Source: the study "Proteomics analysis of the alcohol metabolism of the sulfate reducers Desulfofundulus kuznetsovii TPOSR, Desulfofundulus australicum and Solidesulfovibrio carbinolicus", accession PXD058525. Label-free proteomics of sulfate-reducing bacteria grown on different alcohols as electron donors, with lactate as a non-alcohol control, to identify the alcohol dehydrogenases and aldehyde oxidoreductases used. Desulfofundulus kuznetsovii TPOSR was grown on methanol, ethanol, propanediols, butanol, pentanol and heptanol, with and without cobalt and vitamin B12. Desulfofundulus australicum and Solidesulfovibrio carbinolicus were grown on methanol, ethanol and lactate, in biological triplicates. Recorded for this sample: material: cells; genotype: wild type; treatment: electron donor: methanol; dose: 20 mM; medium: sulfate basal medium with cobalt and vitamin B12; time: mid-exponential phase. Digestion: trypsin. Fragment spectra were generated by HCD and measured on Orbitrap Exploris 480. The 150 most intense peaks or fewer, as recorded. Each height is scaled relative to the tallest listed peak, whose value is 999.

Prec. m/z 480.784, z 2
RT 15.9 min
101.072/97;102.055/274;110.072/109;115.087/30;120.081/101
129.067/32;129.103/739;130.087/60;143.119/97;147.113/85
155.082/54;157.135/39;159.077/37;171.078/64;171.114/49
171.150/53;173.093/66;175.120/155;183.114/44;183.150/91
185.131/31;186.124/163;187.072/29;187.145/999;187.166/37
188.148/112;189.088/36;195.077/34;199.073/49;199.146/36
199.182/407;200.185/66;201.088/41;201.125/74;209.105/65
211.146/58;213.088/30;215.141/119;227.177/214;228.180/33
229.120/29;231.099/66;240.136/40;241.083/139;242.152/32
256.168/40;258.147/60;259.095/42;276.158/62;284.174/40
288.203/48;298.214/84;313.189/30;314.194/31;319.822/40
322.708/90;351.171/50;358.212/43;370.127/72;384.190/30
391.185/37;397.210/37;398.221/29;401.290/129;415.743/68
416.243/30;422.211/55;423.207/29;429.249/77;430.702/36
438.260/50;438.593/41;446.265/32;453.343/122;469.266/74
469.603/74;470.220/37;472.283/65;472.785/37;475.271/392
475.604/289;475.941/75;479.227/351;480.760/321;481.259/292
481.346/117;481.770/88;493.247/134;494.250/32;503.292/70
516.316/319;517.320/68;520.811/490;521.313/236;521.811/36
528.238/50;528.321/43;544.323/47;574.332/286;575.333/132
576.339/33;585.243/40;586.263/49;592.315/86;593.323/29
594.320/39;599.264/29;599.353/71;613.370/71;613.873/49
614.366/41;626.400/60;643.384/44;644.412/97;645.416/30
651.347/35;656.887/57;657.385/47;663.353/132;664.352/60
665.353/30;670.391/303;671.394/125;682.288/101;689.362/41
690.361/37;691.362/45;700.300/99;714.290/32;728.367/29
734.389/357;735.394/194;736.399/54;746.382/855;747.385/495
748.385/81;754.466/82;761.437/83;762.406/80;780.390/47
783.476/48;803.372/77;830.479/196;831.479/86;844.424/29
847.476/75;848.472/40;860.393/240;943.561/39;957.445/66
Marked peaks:
129.103: y1-H2O+
130.087: y1-NH3+
147.113: y1+
199.182: a2+
200.185: a2+ M+1
227.177: b2+
228.180: b2+ M+1
298.214: b3+
351.171: y3+
358.212: y4-CH4SO+
422.211: y4+
429.249: y5-CH4SO+
493.247: y5+
494.250: y5+ M+1
592.315: y6+
593.323: y6+ M+1
599.353: y7-CH4SO+
663.353: y7+
664.352: y7+ M+1
665.353: y7+ M+2
670.391: y8-CH4SO+
671.394: y8-CH4SO+ M+1
734.389: y8+
735.394: y8+ M+1
736.399: y8+ M+2
783.476: y9-CH4SO+
847.476: y9+
848.472: y9+ M+1
Best match: ILAAVAAGM(+15.99)K 90%
Modifications: oxidation on M9
Molecular formula: C42H77N11O12S
Intensity explained: 23%
Bonds covered: 8 of 9
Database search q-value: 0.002
Source protein: Lon protease (lon, A0A4P6HPL7)
Stretches of unproven order: G8-M9
Looks chimeric with: ESGKPLGEKDLLR (3+), giving y1+ 175.120, y2+ 288.203, y3+ 401.290, y4+ 516.316, y5+ 644.412, y7+ 830.479, y8+ 943.561